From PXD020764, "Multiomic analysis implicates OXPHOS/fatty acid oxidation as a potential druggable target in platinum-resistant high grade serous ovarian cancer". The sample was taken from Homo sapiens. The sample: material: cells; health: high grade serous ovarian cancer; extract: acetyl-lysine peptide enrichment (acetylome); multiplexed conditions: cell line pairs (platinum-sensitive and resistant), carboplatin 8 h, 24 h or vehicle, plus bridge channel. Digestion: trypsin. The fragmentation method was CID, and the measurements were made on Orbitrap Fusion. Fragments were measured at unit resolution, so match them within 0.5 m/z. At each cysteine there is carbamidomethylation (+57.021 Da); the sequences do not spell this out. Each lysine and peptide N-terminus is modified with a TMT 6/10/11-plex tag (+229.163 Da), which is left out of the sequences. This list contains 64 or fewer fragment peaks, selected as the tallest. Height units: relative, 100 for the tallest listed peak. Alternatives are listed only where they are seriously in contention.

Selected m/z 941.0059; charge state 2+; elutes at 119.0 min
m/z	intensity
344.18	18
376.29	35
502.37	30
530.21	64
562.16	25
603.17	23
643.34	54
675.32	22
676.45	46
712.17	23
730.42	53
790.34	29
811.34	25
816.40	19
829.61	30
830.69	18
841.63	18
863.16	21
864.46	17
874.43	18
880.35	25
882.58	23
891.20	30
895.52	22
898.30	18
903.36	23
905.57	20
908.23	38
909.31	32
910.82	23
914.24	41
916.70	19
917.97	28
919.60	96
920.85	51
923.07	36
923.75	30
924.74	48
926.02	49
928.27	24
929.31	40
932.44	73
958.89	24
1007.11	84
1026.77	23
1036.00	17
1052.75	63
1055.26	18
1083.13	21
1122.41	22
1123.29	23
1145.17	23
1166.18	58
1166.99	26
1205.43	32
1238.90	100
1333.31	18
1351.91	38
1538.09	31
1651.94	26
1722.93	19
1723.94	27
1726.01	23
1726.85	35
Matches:
#1 NWLSVDFNNWK, confident
Elemental formula: C83[13C]8H131N19[15N]2O22
Intensity explained: 35%
Backbone bonds with an ion: 9 of 10
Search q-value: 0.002
Protein's organism: Homo sapiens
Measured neutral mass: 1879.997 Da
Marked peaks:
  344.18 b1
  376.29 y1
  502.37 a2
  530.21 b2
  562.16 y2
  643.34 b3
  676.45 y3
  730.42 b4
  790.34 y4
  829.61 b5
  830.69 b5 isotope
  932.44 precursor-H2O++
  1052.75 y6
  1205.43 b8
  1238.90 y8
  1351.91 y9
  1538.09 y10